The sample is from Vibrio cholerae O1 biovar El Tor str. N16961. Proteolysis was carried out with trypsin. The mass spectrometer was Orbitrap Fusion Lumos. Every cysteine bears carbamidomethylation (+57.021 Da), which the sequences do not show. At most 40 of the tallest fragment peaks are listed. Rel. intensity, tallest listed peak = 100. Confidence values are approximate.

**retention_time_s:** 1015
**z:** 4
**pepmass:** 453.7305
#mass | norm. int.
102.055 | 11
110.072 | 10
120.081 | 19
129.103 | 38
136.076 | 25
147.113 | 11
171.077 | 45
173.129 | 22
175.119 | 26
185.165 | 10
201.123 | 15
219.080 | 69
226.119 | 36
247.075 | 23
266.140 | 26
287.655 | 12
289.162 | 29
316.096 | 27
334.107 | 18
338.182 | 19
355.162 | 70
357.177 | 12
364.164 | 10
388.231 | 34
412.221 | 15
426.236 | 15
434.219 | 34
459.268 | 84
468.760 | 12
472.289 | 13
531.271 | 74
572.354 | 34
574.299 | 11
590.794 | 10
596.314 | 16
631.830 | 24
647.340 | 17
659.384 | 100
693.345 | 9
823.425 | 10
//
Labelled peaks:
175.119: y1 +R
434.219: y3 +CV
531.271: y4 +P
266.140: y4++
823.425: b7
412.221: b7++
468.760: b8++ +L
590.794: b10++ +ED
289.162: b5-H2O++
338.182: int. HTV
102.055: E immonium
110.072: H immonium
Best hit: KIN[Deamidated]HTVELEDTPCVR
Match confidence: 80%
Observed mass: 1810.893 Da